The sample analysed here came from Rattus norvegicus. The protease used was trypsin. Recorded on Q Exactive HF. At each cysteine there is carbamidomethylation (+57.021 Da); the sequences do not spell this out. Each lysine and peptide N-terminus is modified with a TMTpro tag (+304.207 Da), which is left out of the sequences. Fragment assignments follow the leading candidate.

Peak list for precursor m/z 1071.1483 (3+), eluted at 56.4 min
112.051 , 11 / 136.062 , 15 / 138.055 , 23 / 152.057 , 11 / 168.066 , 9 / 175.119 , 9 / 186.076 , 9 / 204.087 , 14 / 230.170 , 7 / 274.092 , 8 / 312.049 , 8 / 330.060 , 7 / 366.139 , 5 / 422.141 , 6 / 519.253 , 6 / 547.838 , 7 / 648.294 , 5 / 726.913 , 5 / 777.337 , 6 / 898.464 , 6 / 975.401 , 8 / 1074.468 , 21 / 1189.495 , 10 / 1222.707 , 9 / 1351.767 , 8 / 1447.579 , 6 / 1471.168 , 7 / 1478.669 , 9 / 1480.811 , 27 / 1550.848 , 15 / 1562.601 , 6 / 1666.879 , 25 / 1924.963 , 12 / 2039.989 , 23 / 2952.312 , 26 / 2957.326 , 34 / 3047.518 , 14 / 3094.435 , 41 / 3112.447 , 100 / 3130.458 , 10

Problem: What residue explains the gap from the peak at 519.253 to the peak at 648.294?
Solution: Gap: 129.041 | Match: glutamate (E) | Residue mass: 129.043

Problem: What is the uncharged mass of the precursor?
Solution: Result 3210.423 Da; calc: (m/z − 1.00728) × 3.

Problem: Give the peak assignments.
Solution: 175.119 y1, 519.253 y4, 648.294 y5, 777.337 y6, 547.838 b4^2+, 1351.767 b6, 1480.811 b7, 1666.879 b9, 898.464 b10^2+, 1924.963 b11, 2039.989 b12, 975.401 y8-H3PO4, 1074.468 y9-H3PO4, 1189.495 y10-H3PO4, 1447.579 y12-H3PO4, 1562.601 y13-H3PO4

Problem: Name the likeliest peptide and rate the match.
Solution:
- KVEEEQEADEEDVS(ph)EEETENR [very strong]

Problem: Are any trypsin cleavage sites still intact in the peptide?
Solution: The number of missed sites is 1: after K1.